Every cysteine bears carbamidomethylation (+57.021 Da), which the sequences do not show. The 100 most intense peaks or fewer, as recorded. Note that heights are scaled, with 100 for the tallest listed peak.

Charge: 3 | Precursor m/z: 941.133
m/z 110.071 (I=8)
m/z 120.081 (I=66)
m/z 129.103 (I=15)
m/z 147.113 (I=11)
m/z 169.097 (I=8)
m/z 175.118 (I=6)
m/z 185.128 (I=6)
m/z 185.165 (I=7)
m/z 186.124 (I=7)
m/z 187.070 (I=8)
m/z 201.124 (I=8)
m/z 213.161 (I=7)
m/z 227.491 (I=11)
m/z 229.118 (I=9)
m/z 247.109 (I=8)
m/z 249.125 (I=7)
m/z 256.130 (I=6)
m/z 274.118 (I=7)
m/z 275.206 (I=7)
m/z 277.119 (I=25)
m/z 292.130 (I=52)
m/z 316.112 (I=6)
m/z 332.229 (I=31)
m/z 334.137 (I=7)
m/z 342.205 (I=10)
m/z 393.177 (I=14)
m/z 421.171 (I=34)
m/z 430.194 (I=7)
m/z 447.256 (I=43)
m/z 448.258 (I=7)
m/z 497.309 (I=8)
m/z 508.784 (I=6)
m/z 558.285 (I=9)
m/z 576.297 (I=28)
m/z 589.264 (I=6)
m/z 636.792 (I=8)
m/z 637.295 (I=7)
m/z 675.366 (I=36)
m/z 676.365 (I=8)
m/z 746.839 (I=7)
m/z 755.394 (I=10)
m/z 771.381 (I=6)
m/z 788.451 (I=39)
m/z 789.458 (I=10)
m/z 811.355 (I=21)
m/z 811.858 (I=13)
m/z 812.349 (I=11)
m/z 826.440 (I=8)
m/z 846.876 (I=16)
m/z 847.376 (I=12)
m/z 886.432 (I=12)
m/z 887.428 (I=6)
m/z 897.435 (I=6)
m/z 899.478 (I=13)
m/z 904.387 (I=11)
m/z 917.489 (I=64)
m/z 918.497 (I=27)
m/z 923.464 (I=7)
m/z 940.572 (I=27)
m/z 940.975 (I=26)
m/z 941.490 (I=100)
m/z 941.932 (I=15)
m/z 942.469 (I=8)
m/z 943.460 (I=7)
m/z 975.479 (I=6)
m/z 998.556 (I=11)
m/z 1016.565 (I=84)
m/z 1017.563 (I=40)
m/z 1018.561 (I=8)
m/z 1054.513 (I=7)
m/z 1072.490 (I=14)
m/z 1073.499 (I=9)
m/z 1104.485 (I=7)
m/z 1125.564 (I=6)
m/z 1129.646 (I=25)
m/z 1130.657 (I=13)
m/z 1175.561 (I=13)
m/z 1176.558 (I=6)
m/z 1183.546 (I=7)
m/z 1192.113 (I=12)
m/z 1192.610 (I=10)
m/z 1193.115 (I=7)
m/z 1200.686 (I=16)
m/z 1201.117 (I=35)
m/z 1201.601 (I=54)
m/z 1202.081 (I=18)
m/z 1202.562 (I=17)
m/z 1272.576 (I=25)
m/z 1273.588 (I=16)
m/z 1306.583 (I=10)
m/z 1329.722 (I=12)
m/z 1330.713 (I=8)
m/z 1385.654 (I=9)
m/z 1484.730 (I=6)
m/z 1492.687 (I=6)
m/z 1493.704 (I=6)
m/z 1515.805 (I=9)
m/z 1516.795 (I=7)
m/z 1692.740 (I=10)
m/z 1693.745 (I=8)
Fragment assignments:
147.113  y1
275.206  y2
332.229  y3
447.256  y4
576.297  y5
675.366  y6
788.451  y7
1016.565  y9
508.784  y9 2+
1129.646  y10
1200.686  y11
1329.722  y12
1515.805  y14
1201.117  y22 2+
292.130  b3
421.171  b4
589.264  b6
917.489  b9
1175.561  b11
1306.583  b12
1492.687  b14
746.839  b14 2+
811.355  b15 2+
1692.740  b16
846.876  b16 2+
129.103  y1-H2O
558.285  y5-H2O
998.556  y9-H2O
1192.113  y22-H2O 2+
274.118  b3-H2O
771.381  b8-H2O
899.478  b9-H2O
393.177  a4
169.097  int PA
185.128  int AI
185.165  int IV-CO
186.124  int GK
187.070  int GE
201.124  int SL
213.161  int IV
229.118  int VE
249.125  int FE-CO
256.130  int PAS
277.119  int FE
316.112  int GEE
342.205  int IVE
430.194  int EN[Deamidated]GK
497.309  int PASLK
120.081  immonium F
448.258  y4 M+1
676.365  y6 M+1
789.458  y7 M+1
811.858  b15 2+ M+1
847.376  b16 2+ M+1
918.497  b9 M+1
1017.563  y9 M+1
1018.561  y9 M+2
1130.657  y10 M+1
1176.558  b11 M+1
1192.610  y22-H2O 2+ M+1
1193.115  y22-H2O 2+ M+2
1693.745  b16 M+1
Likeliest peptide: SGFEPASLKEEMGEEAIVELVEN[Deamidated]GKK (99%)
Formula: C122H197N29O45S; Theoretical neutral mass: 2820.3739 Da; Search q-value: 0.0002; Protein: Myosin-9 (MYH9, F1MQ37); Location: 39-64; Stretches of unproven order: S1-F3, P5-A6, S7-K9, G13-E14, V18-E19

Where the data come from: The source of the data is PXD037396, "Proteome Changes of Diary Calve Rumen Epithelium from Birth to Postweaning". The sample derives from Bos taurus. Digestion protease: trypsin. The instrument in this experiment was Q Exactive HF; ions were fragmented by HCD.